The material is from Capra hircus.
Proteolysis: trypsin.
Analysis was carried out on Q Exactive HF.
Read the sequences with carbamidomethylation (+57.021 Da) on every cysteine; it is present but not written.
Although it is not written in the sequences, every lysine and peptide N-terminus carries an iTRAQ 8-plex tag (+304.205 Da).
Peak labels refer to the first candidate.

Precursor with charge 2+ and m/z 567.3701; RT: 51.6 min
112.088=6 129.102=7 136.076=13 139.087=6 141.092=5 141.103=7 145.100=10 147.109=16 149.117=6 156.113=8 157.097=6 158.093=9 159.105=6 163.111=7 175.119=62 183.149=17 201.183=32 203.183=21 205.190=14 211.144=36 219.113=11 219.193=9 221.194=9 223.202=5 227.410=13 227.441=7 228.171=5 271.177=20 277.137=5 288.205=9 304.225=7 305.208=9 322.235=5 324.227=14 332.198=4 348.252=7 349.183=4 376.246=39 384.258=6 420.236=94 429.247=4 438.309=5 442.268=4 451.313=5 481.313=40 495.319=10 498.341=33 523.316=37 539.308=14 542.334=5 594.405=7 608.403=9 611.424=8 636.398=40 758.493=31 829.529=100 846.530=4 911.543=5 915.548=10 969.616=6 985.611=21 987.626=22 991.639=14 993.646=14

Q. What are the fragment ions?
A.
  175.12 y1 +R
  288.21 y2 +I
  498.34 y4 +PL
  611.42 y5 +L
  758.49 y6 +F
  376.25 b1 +A
  523.32 b2 +F
  636.40 b3 +L
  846.53 b5 +PL
  158.09 y1-17
  271.18 y2-17
  384.26 y3-17
  481.31 y4-17
  594.41 y5-17
  348.25 a1
  495.32 a2
  608.40 a3
  324.23 internal-LPL
  112.09 imm. R-17

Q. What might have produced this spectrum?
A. AFLPLIR (probable)

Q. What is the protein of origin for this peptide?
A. D-beta-hydroxybutyrate dehydrogenase, mitochondrial (A0A8C2NE50), residues 178 to 184; the same sequence is also encoded elsewhere (other genes: 9).

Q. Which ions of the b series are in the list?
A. b1, b2, b3 and b5.

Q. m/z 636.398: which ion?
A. That peak, m/z 636.398, is b3: the first 3 residues (AFL), charge 1+.

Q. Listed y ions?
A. y1, y2, y4, y5 and y6.